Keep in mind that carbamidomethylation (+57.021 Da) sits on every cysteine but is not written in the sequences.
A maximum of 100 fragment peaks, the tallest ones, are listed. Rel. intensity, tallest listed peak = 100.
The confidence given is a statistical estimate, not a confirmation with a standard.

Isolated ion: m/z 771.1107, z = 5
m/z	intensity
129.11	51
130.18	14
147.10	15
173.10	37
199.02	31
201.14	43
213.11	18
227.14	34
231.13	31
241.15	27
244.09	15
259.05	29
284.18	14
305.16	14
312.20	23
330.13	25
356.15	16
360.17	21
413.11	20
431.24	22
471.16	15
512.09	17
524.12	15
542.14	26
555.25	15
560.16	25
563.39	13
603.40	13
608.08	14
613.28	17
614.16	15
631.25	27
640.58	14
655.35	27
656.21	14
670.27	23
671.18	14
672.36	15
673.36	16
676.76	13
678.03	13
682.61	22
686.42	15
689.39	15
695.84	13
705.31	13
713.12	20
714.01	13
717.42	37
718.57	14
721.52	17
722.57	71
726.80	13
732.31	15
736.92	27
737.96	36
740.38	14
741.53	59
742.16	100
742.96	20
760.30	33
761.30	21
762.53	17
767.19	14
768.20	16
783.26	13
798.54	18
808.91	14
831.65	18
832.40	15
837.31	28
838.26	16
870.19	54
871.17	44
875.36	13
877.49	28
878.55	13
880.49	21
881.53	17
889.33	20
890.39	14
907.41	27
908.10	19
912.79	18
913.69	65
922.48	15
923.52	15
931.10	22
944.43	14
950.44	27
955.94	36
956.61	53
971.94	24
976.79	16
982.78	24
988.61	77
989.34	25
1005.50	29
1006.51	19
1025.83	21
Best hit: AETEEAEEPEEDGEEHVCVSASKHS[+79.9663]PTEDEESAK
Chance of being right: 90%
Modifications: phosphorylation on S25 | Formula: C151H232N41O73PS | Calculated mass: 3850.5160 Da | Share of listed intensity explained: 24% | Cleavages seen: 12 of 33 | Protein match: Microtubule-associated protein 1B (MAP1B, P46821) | Location: 946-979 | Organism: Homo sapiens | Observed mass: 3850.517 Da | Residues the ladder does not order: A1-E2, T3-E4, P9-E11, D12-V17, C18-S25, P26-D29, S32-A33
Matched peaks: 129.11 [y1-H2O], 147.10 [y1], 173.10 [a2], 201.14 [b2], 284.18 [b3-H2O], 305.16 [y3], 431.24 [b4], 560.16 [b5], 563.39 [y5], 613.28 [b6-H2O], 631.25 [b6], 760.30 [b7], 761.30 [b7 isotope], 870.19 [y23+++], 889.33 [b8], 890.39 [b8 isotope], 955.94 [b17++], 988.61 [y26+++], 1005.50 [y9], 1006.51 [y9 isotope]

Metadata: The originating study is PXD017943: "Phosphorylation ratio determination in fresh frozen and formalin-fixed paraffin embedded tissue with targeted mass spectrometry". In terms of species, the sample is from Homo sapiens. Data acquired on Orbitrap Fusion Lumos. Low-resolution MS/MS; allow 0.5 m/z on fragment masses.